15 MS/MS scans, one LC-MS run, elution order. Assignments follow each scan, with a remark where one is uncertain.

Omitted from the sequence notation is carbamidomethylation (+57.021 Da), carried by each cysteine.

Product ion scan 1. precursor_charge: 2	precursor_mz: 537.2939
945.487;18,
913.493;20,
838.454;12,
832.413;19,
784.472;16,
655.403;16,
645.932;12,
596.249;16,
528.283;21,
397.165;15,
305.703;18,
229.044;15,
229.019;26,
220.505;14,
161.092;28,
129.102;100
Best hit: KIKEGVEEAA, 90%
Cleavages seen: 4 of 9 | Protein: Mitochondrial import inner membrane translocase subunit TIM44 (TIMM44, O43615) | Residues: 144-153 | Species: Homo sapiens
Fragment matches: y(2) +AA at 161.092, y(8) at 832.413, y(9) +I at 945.487, b(6) at 655.403, b(8) +EE at 913.493, p-H2O(2+) at 528.283

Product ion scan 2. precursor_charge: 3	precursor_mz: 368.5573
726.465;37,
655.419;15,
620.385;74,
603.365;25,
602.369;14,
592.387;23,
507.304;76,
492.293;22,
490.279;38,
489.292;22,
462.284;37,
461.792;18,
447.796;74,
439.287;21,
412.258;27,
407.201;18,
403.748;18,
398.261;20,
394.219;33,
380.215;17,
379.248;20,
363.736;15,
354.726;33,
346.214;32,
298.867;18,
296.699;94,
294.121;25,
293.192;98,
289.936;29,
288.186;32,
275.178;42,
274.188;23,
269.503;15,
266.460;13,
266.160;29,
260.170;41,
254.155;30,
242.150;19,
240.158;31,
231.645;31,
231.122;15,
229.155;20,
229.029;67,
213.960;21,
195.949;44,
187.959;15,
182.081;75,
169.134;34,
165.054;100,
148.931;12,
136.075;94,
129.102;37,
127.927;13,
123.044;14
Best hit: KERIKAPVY, 90%
Cleavages seen: 4 of 8 | Protein: Phenylalanine--tRNA ligase beta subunit (FARSB, Q9NSD9) | Residues: 88-96 | Species: Homo sapiens
Fragment matches: y(1) +Y at 182.081, b(5) at 655.419, b(6) +A at 726.465, b(6)(2+) at 363.736, b(7)(2+) +P at 412.258, b(8)(2+) +V at 461.792, b(6)-H2O(2+) at 354.726, b(7)-NH3(2+) at 403.748, immonium Y at 136.075

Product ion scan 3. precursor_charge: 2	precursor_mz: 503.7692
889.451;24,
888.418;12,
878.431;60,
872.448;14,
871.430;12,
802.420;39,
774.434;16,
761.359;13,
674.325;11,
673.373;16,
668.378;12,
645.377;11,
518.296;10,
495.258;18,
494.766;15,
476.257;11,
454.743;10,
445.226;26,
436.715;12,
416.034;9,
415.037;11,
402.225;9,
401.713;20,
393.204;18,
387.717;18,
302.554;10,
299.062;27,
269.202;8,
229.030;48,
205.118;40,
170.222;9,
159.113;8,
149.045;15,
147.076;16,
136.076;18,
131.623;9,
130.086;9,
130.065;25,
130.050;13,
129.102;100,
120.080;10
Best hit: KTRTWESV, 70%
Fragment matches: y(2) +SV at 205.118, y(7) at 878.431, b(5) at 673.373, b(6) +E at 802.420, b(6)(2+) at 401.713, b(7) +S at 889.451, b(7)(2+) at 445.226, b(6)-NH3(2+) at 393.204, b(7)-H2O at 871.430, b(7)-NH3(2+) at 436.715, a(5) at 645.377, p-H2O(2+) at 494.766, p-NH3(2+) at 495.258

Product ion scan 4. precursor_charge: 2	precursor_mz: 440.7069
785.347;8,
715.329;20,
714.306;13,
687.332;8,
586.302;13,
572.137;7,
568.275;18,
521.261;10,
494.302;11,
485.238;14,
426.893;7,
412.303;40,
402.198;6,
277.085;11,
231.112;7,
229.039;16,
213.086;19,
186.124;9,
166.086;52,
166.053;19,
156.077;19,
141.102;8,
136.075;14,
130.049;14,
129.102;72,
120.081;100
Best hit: not identified

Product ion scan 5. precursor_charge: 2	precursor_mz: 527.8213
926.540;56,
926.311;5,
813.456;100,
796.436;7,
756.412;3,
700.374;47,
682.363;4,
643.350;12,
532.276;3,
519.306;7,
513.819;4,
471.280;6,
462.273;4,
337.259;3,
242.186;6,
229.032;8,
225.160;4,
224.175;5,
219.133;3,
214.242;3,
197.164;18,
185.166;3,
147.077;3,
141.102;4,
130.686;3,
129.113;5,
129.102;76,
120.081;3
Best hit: KLLGPRGNSL, 99%
Cleavages seen: 6 of 9
Fragment matches: y(2) +SL at 219.133, y(6) at 643.350, y(7) +G at 700.374, y(8) +L at 813.456, y(9) +L at 926.540, b(2) +KL at 242.186, b(9)(2+) at 462.273, y(7)-H2O at 682.363, y(8)-NH3 at 796.436, b(2)-H2O at 224.175, b(2)-NH3 at 225.160, b(3)-H2O at 337.259, p-NH3(2+) at 519.306, immonium R at 129.113

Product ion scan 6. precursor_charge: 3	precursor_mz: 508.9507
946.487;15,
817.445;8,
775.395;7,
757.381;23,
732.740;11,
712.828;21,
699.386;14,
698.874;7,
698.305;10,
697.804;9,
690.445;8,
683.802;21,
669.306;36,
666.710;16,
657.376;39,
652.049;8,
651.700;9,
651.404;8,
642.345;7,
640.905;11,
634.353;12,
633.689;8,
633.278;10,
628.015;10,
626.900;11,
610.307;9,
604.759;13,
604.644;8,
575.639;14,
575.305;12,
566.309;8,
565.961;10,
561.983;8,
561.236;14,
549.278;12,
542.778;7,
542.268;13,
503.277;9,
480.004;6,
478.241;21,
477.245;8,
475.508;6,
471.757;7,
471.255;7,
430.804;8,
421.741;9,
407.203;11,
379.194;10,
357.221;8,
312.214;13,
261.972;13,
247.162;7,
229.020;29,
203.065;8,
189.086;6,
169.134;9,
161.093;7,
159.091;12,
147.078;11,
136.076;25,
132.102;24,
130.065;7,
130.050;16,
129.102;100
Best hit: KTIVHESERLEAL, 90%
Cleavages seen: 5 of 12 | Protein: COP9 signalosome complex subunit 4 (COPS4, Q9BT78) | Residues: 214-226 | Species: Homo sapiens
Fragment matches: y(1) +L at 132.102, y(7) at 817.445, y(8) +E at 946.487, y(9)(2+) +H at 542.268, y(12)(2+) +TIV at 698.874, p-NH3(3+) at 503.277

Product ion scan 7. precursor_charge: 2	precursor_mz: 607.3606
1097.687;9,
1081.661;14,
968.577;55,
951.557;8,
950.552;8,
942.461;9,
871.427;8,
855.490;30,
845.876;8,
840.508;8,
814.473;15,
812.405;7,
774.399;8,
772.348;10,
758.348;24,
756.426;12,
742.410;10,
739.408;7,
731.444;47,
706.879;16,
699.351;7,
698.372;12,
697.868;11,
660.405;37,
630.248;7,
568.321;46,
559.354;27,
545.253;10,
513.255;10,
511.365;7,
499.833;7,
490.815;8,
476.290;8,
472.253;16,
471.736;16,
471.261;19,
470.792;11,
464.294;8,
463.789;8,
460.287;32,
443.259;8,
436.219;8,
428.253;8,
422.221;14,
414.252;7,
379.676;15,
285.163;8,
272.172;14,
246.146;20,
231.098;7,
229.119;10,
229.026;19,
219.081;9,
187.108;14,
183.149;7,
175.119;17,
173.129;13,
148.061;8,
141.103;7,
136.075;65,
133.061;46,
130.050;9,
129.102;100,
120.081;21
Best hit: KKLQDELLLN, 90%
Cleavages seen: 4 of 9 | Protein: Liprin-alpha-3 (PPFIA3, O75145) | Residues: 470-479 | Species: Homo sapiens
Fragment matches: y(1) +N at 133.061, y(2) +L at 246.146, b(6) at 742.410, b(7) +L at 855.490, b(7)(2+) at 428.253, b(8) +L at 968.577, b(9) +L at 1081.661, y(2)-NH3 at 229.119, y(6)-H2O at 698.372, y(6)-NH3 at 699.351, b(8)-NH3 at 951.557

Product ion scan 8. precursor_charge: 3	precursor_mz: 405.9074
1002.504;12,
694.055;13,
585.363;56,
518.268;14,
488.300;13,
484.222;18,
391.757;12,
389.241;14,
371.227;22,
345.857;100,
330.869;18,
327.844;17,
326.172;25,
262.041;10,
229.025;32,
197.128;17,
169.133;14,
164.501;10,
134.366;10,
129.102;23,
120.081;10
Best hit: KFNQLPVELK, 90%
Cleavages seen: 4 of 9 | Protein: Palmitoyl-protein thioesterase ABHD10, mitochondrial (ABHD10, Q9NUJ1) | Residues: 185-194 | Species: Homo sapiens
Fragment matches: y(3) +ELK at 389.241, y(4) +V at 488.300, y(5) +P at 585.363, b(4) at 518.268, y(1)-H2O at 129.102, y(3)-H2O at 371.227, internal PVE at 326.172, immonium F at 120.081

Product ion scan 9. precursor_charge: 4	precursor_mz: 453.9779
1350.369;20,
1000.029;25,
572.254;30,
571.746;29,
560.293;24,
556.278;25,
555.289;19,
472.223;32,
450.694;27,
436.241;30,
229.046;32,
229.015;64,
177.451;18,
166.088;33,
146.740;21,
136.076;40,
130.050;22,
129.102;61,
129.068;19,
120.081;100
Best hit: no reliable match

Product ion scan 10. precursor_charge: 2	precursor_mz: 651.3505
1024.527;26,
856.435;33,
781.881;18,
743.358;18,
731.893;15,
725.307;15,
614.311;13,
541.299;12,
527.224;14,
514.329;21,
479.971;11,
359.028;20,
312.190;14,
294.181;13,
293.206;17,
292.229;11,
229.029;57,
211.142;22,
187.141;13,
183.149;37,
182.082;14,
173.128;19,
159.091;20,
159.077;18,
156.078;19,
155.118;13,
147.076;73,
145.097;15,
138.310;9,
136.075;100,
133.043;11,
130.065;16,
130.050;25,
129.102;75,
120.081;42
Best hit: KQLEDELVSLQ, 90%
Cleavages seen: 4 of 10 | Protein: Tropomyosin alpha-1 chain (TPM1, P09493) | Residues: 37-47 | Species: Homo sapiens
Fragment matches: y(1) +Q at 147.076, b(5) at 614.311, b(6) +E at 743.358, b(7) +L at 856.435, y(1)-NH3 at 130.050, b(9)-H2O at 1024.527

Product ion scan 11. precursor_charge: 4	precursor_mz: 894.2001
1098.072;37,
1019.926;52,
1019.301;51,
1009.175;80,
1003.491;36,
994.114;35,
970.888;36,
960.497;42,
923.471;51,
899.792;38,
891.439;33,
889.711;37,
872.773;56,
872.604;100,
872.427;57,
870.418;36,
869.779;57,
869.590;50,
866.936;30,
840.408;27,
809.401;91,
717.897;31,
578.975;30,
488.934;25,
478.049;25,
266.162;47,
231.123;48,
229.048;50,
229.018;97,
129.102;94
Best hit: unidentified

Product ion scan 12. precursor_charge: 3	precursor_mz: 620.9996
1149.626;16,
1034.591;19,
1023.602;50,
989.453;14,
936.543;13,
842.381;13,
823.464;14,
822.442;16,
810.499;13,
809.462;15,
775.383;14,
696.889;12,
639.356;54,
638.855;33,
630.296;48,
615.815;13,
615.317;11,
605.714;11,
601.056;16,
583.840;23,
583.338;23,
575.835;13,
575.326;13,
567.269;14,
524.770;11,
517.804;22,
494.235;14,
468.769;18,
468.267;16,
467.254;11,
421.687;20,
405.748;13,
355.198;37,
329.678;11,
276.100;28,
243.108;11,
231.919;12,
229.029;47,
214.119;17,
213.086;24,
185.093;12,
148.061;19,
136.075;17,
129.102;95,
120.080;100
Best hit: unidentified

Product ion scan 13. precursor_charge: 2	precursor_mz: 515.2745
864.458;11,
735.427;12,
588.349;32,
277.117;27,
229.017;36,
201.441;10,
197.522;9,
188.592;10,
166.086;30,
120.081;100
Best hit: KGAAIFFEF, 85%
Cleavages seen: 3 of 8 | Protein: Axin interactor, dorsalization-associated protein (AIDA, Q96BJ3) | Residues: 235-243 | Species: Homo sapiens
Fragment matches: y(1) +F at 166.086, b(6) at 588.349, b(7) +F at 735.427, b(8) +E at 864.458, y(2)-H2O at 277.117, immonium F at 120.081

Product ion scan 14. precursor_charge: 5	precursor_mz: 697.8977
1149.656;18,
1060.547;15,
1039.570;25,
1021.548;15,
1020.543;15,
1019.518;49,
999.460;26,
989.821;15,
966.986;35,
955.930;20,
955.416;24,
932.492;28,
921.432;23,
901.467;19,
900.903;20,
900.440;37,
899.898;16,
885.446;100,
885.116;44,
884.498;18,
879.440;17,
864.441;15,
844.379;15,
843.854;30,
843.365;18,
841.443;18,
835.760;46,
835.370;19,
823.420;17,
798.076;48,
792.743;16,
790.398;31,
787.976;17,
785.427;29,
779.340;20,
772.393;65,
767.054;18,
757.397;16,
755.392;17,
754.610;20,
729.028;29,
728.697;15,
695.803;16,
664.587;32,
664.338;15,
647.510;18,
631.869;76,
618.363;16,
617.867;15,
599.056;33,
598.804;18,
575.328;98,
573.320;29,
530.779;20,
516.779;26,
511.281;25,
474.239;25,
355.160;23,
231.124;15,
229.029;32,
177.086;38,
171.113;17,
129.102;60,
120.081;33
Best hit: unassigned

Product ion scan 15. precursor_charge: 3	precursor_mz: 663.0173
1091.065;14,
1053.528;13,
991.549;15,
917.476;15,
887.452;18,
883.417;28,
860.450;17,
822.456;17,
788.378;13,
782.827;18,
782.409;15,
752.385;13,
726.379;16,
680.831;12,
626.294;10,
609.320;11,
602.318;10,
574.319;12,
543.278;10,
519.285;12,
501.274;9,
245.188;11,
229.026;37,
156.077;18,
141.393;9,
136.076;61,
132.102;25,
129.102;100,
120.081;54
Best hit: KAATFFGCIGIDKFGEIL, 90%
Cleavages seen: 6 of 17 | Protein: Adenosine kinase (ADK, P55263) | Residues: 99-116 | Species: Homo sapiens
Fragment matches: y(1) +L at 132.102, y(2) +I at 245.188, y(9) at 991.549, b(5) at 519.285, b(8) +FGC at 883.417, b(10) +IG at 1053.528, y(13)-NH3(2+) at 726.379, b(5)-H2O at 501.274, immonium F at 120.081

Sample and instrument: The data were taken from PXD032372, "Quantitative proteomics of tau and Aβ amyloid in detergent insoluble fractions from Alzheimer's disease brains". This one is from Homo sapiens. Experimental condition: material: frontal cortex; clinical group: Alzheimer's disease. The proteins underwent Lys-N digestion. Fragment spectra were generated by HCD and measured on Orbitrap Eclipse.